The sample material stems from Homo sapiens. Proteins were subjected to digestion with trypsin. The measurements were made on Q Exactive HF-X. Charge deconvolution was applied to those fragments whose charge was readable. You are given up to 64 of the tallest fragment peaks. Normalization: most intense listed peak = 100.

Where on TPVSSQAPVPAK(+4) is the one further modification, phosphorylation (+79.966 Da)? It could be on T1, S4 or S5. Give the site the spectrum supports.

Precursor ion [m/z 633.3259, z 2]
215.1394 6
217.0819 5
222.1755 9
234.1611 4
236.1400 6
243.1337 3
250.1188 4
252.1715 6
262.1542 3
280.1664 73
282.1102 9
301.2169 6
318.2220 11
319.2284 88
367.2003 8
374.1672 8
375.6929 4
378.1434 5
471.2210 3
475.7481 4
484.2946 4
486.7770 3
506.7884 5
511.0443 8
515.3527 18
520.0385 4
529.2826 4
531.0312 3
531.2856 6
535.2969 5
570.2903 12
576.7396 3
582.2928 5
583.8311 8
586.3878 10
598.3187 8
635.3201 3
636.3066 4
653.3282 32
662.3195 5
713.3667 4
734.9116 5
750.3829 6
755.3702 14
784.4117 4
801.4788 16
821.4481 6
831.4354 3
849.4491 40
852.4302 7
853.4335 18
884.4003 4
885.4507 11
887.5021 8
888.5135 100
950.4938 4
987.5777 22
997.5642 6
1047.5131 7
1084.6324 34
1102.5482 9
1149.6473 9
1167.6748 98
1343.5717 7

The ions y9 at 888.5135, y10 at 987.5777 and y11 at 1084.6324 fit T1 and not S4. A modification at T1 accounts for y9 at 888.5135, y10 at 987.5777 and y11 at 1084.6324, whereas one at S5 does not. The modification is placed on T1, which gives T(ph)PVSSQAPVPAK(+4).

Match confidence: 99%
Peak assignments: 222.1755 y2 | 280.1664 b3-H3PO4 | 301.2169 y3-H2O | 319.2284 y3 | 367.2003 b4-H3PO4 | 374.1672 internal SSQA | 378.1434 b3 | 515.3527 y5 | 570.2903 internal PVSSQA | 582.2928 b6-H3PO4 | 586.3878 y6 | 653.3282 b7-H3PO4 | 750.3829 b8-H3PO4 | 801.4788 y8 | 849.4491 b9-H3PO4 | 888.5135 y9 | 987.5777 y10 | 1084.6324 y11